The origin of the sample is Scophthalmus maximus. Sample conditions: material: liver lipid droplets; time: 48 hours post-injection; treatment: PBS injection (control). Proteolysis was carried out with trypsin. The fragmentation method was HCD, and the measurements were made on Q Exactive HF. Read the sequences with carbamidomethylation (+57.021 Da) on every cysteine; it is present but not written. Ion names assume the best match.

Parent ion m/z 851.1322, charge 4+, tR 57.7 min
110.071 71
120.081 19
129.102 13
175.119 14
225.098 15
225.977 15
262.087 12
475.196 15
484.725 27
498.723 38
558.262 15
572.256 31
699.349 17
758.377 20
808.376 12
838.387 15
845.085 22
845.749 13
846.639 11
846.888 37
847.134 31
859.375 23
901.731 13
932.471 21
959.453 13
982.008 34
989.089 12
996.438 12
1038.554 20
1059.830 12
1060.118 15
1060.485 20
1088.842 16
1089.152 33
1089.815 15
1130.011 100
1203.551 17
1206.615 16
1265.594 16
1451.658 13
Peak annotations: 175.119 [y1 +R], 1265.594 [y11], 1451.658 [y13 +GE], 838.387 [y15^2+ +SH], 959.453 [y17^2+ +EI], 1130.011 [y20^2+ +PED], 1203.551 [y21^2+ +F], 901.731 [y23^3+ +CH], 989.089 [y25^3+ +FD], 225.098 [b2 +HS], 699.349 [b6], 859.375 [b7 +C], 996.438 [b8 +H], 498.723 [b8^2+], 572.256 [b9^2+ +F], 932.471 [y8-H2O], 846.639 [p-H2O^4+], 846.888 [p-NH3^4+], 110.071 [Imm-H], 120.081 [Imm-F], 847.134 [p-NH3^4+ 13C]
Peptide matches:
- HSLVFDCHFPEDEISHGEGEEESDIFAIR [90%]
Chemical formula: C148H213N39O52S
Calculated monoisotopic mass: 3400.4942 Da
Intensity explained: 61%
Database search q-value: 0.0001
Precursor neutral mass: 3400.500 Da
Order not shown by the fragments: H1-S2, L3-V4, F5-D6, P10-D12, E13-I14, S15-H16, G17-E18, G19-I28